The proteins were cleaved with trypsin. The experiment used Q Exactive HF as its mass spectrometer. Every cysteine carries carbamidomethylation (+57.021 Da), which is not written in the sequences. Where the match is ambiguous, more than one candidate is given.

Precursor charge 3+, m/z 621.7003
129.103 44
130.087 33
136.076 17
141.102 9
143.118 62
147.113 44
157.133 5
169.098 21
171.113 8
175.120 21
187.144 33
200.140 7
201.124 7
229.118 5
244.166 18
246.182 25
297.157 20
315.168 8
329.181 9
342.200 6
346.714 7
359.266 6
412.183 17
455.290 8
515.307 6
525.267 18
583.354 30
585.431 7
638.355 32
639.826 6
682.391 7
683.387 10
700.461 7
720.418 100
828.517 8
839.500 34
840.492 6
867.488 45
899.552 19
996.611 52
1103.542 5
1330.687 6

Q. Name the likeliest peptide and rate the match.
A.
1. VVRVEHFPAQDLLIVK	0.99

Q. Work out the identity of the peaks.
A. 129.103 -> y1-H2O | 130.087 -> y1-NH3 | 141.102 -> int(PA-CO) | 147.113 -> y1 | 169.098 -> int(PA) | 201.124 -> int(VE-CO) | 229.118 -> int(VE) | 246.182 -> y2 | 297.157 -> int(PAQ) | 342.200 -> int(DLL) | 359.266 -> y3 | 412.183 -> int(PAQD) | 455.290 -> int(DLLI) | 525.267 -> int(PAQDL) | 583.354 -> b5 | 585.431 -> y5 | 638.355 -> int(PAQDLL) | 639.826 -> b11²⁺ | 700.461 -> y6 | 720.418 -> b6 | 828.517 -> y7 | 867.488 -> b7 | 899.552 -> y8 | 996.611 -> y9

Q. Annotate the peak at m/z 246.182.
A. The peak at m/z 246.182 is the ion y2, which here means the last 2 residues (VK), charge 1+.

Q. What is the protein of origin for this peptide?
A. Ribosome maturation factor RimM (rimM, A0ACD4B1K8, Microbacterium maritypicum), residues 135 to 150.